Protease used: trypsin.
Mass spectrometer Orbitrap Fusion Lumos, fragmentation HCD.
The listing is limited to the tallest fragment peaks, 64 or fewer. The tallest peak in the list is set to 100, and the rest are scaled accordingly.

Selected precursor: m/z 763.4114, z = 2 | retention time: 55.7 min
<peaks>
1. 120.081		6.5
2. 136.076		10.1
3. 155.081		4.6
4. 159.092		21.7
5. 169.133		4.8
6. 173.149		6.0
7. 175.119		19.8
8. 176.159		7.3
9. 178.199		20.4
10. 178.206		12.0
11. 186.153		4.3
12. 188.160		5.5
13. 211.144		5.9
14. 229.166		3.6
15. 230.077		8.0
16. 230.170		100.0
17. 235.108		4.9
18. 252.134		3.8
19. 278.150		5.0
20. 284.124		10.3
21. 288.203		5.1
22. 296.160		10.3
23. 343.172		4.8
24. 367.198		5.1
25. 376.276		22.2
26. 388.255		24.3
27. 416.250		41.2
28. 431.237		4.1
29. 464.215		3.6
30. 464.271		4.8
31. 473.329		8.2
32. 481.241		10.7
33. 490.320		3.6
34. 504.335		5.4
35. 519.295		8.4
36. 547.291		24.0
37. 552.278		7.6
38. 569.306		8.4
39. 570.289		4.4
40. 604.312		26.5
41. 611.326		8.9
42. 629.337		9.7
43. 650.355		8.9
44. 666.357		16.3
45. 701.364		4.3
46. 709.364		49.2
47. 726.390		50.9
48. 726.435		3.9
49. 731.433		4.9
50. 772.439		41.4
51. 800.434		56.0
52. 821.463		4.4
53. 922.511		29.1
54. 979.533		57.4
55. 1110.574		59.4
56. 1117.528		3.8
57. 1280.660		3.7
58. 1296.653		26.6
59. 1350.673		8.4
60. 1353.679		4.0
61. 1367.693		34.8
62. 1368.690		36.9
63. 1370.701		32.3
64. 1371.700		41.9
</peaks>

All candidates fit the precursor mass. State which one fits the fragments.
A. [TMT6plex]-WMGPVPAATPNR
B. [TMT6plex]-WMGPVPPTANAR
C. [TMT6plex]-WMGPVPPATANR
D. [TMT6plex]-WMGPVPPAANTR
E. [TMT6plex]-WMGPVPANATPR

The answer is B, [TMT6plex]-WMGPVPPTANAR. Tally of matched b and y ions: 11 for A, 13 for B, 11 for C, 11 for D and 11 for E.

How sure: 0.99
Assigned peaks: y1 (175.119), y4 (431.237), y6 (629.337), y7 (726.390), y9 (922.511), y10 (979.533), y11 (1110.574), b1 (416.250), b2 (547.291), b3 (604.312), b4 (701.364), b5 (800.434), b10 (1280.660), y3-NH3 (343.172), y6-H2O (611.326), y7-NH3 (709.364), a1 (388.255), a2 (519.295), a5 (772.439), internal GP (155.081), internal PPT-H2O (278.150), internal PPT (296.160), internal PPTA (367.198), internal PPTAN (481.241), internal PPTANA (552.278), imm(W) (159.092), cleaved tag (230.170)